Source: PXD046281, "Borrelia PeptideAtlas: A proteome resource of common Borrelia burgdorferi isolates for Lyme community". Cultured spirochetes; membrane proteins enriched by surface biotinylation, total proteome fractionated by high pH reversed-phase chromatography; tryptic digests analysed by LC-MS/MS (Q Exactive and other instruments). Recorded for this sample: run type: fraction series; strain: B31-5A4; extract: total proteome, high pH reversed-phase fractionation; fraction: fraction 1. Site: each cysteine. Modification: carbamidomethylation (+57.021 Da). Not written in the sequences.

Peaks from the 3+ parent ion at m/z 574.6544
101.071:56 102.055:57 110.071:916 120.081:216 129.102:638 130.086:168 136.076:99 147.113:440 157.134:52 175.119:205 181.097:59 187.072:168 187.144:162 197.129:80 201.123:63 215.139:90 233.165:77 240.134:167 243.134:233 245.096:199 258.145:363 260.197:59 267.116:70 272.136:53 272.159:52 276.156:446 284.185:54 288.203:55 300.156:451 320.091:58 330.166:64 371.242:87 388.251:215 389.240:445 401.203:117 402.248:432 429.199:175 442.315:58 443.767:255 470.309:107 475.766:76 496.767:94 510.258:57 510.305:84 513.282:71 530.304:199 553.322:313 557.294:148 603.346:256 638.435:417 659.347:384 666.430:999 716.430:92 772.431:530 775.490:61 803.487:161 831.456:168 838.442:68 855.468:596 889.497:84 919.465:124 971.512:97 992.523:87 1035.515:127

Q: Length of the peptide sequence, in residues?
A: 14 residues long.

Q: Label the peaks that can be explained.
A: 101.07 immonium Q, 102.06 immonium E, 110.07 immonium H, 175.12 y1, 187.14 a2, 197.13 b2-H2O, 215.14 b2, 272.14 y2-NH3, 284.19 b5++, 371.24 b3, 402.25 y3, 442.32 a4, 470.31 b4, 475.77 b8++, 513.28 y4-NH3, 530.30 y4, 553.32 precursor-CH4SO+++, 638.44 a6, 659.35 y5, 666.43 b6, 772.43 y6, 775.49 a7, 803.49 b7, 855.47 y7-CH4SO, 919.47 y7, 992.52 y8-CH4SO

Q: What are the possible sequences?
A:
- TIRVPVHM[+15.9949]IEQINR	very strong, 99%

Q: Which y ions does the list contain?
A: y1, y3, y4, y5, y6 and y7.